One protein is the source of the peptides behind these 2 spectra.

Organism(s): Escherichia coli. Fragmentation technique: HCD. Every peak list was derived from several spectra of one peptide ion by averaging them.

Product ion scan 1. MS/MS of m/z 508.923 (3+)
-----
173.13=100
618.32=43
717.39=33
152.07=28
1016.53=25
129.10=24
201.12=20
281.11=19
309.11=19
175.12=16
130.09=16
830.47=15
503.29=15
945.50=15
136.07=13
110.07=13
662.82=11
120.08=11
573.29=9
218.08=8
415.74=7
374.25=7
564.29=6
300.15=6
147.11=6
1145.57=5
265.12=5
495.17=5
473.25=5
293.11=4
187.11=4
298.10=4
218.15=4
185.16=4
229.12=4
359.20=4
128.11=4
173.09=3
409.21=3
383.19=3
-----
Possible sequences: {"SLY[Oxidation]EADLVDEAKR": 0.99}
Matched peaks: 136.07 Imm-Y, 173.13 a2, 175.12 y1, 201.12 b2, 229.12 int DL, 281.11 int Y[Oxidation]E-CO, 300.15 int ADL, 309.11 int Y[Oxidation]E, 359.20 y6++, 374.25 y3, 415.74 y7++, 473.25 y8++, 495.17 int Y[Oxidation]EAD, 503.29 y4, 564.29 y10-H2O++, 573.29 y10++, 618.32 y5, 662.82 y11++, 717.39 y6, 830.47 y7, 945.50 y8, 1016.53 y9, 1145.57 y10

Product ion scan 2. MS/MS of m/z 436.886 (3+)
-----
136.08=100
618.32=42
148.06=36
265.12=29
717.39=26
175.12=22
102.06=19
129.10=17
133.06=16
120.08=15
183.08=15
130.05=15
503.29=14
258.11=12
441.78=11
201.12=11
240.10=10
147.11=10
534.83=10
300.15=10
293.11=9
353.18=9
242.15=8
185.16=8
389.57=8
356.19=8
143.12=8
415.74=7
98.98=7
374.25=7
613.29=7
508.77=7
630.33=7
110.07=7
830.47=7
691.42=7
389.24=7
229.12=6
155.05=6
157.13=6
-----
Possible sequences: {"YEADLVDEAKR": 0.99}
Matched peaks: 102.06 Imm-E, 136.08 Imm-Y, 175.12 y1, 201.12 int DL-CO, 229.12 int DL, 265.12 a2, 293.11 b2, 300.15 int ADL, 374.25 y3, 415.74 y7++, 503.29 y4, 508.77 y9++, 618.32 y5, 717.39 y6, 830.47 y7

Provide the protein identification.
Phosphoglycerate kinase (pgk, P0A799).

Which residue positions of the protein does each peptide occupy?
SLYEADLVDEAKR (232-244), YEADLVDEAKR (234-244).

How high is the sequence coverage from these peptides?
3%, that is 13 of 387 residues.